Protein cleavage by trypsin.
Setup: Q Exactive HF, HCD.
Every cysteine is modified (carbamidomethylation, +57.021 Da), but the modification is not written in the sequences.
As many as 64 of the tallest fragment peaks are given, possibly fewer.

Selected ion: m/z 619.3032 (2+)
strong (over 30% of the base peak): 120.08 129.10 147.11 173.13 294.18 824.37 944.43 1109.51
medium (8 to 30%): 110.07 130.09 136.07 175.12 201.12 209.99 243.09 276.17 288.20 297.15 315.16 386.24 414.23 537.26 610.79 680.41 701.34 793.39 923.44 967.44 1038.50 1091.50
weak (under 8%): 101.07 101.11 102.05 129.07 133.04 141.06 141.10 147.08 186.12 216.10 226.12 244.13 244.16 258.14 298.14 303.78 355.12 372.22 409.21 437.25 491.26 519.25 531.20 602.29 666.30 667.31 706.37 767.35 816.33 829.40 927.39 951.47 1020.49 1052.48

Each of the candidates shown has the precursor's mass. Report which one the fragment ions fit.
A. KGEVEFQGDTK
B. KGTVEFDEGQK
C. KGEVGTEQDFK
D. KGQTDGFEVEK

Candidate C.

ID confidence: 0.99
Peak annotations: 101.07: imm(Q), 101.11: a1, 102.05: imm(E), 120.08: imm(F), 129.10: y1-H2O, 130.09: y1-NH3, 147.11: y1, 186.12: b2, 258.14: int. VGT, 276.17: y2-H2O, 294.18: y2, 297.15: b3-H2O, 298.14: b3-NH3, 315.16: b3, 386.24: a4, 409.21: y3, 414.23: b4, 519.25: y4-H2O, 537.26: y4, 610.79: p-NH3²⁺, 666.30: y5, 701.34: b7, 767.35: y6, 824.37: y7, 829.40: b8, 923.44: y8, 927.39: b9-NH3, 944.43: b9, 1052.48: y9, 1091.50: b10, 1109.51: y10